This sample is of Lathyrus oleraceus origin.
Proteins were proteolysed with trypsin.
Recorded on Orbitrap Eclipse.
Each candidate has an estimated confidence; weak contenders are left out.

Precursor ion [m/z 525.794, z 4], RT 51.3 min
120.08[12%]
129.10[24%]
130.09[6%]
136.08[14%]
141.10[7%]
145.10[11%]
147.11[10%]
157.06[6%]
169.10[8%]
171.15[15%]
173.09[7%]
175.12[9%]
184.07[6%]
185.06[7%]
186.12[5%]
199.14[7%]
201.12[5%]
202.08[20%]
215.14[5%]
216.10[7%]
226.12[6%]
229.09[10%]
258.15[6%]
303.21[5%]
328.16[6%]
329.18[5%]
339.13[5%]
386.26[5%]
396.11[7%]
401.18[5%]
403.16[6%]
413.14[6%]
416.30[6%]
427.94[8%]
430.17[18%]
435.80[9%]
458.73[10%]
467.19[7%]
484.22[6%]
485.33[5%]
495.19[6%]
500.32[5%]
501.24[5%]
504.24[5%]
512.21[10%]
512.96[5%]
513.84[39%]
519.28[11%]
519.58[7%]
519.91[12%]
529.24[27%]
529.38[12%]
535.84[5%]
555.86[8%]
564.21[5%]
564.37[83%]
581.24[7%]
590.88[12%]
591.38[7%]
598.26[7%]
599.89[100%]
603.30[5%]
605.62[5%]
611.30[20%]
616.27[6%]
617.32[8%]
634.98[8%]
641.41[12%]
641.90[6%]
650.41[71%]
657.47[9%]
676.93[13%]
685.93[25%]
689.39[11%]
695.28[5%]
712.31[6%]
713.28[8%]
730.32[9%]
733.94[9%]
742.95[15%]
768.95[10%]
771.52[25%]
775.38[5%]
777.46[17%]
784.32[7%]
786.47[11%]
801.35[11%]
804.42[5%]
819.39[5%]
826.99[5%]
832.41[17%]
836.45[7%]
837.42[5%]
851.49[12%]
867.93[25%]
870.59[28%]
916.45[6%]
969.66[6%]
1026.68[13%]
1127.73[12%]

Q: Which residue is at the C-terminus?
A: The residue is lysine (K).

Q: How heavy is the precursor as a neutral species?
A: Applying (m/z − 1.00728) × 4 yields 2099.147 Da.

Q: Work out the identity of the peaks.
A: 147.11 y1, 303.21 y2, 416.30 y3, 529.38 y4, 657.47 y5, 771.52 y6, 386.26 y6^2, 870.59 y7, 435.80 y7^2, 969.66 y8, 485.33 y8^2, 1026.68 y9, 513.84 y9^2, 1127.73 y10, 564.37 y10^2, 599.89 y11^2, 650.41 y12^2, 685.93 y13^2, 742.95 y14^2, 786.47 y15^2, 202.08 b2, 430.17 b4, 529.24 b5, 616.27 b6, 801.35 b8, 129.10 y1-H2O, 130.09 y1-NH3, 555.86 y10-NH3^2, 590.88 y11-H2O^2, 591.38 y11-NH3^2, 641.41 y12-H2O^2, 641.90 y12-NH3^2, 676.93 y13-H2O^2, 733.94 y14-H2O^2, 777.46 y15-H2O^2, 826.99 y16-H2O^2, 184.07 b2-H2O, 185.06 b2-NH3, 413.14 b4-NH3, 512.21 b5-NH3, 598.26 b6-H2O, 712.31 b7-H2O, 713.28 b7-NH3, 784.32 b8-NH3, 501.24 a5, 145.10 int AT-CO, 171.15 int VV-CO, 173.09 int AT, 199.14 int VV, 229.09 int NN, 258.15 int TGV, 328.16 int NNV, 329.18 int ATGV

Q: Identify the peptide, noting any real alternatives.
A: SNNNVSNATATGVVNKIIRK
Probability correct: 99%